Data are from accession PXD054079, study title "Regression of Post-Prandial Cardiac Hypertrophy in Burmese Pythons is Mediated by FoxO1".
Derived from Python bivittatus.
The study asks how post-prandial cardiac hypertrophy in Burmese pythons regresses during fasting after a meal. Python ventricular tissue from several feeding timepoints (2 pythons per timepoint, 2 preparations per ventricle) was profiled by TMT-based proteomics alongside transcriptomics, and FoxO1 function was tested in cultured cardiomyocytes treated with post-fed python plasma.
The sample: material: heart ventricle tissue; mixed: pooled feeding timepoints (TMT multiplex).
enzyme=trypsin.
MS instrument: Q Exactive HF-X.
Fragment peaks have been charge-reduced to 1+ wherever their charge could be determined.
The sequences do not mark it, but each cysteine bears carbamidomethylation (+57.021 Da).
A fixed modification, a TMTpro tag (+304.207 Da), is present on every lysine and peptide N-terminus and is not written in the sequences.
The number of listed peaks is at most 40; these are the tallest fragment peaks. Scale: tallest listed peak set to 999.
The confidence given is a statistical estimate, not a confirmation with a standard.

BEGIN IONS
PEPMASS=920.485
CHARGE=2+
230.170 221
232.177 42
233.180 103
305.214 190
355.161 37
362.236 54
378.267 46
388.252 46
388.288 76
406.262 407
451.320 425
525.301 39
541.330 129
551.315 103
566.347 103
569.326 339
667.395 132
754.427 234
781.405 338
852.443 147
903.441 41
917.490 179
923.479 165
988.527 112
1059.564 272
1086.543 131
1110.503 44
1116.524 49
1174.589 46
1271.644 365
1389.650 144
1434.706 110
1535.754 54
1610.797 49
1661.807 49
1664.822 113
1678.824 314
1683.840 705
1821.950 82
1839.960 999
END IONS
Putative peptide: TYPDAAYSTN[+0.9840]K
How sure: 99%
Close rivals: none in contention
Modifications: deamidation on N10
Calculated mass: 1838.9547 Da
Explained intensity: 71%
Cleavages seen: 10 of 10
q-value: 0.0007
Protein match: Sorbin and SH3 domain-containing protein 2 isoform X1 (SORBS2, A0A9F5MUI1)
Organism: Python bivittatus
Observed mass: 1838.955 Da
Ion assignments: 305.21 is cleaved tag, 355.16 is internal PDAA, 378.27 is a1, 406.26 is b1, 451.32 is y1, 541.33 is a2, 551.32 is b2-H2O, 566.35 is y2, 569.33 is b2, 667.40 is y3, 754.43 is y4, 781.41 is b4, 852.44 is b5, 917.49 is y5, 923.48 is b6, 988.53 is y6, 1059.56 is y7, 1086.54 is b7, 1174.59 is y8, 1271.64 is y9, 1389.65 is b10, 1434.71 is y10, 1839.96 is precursor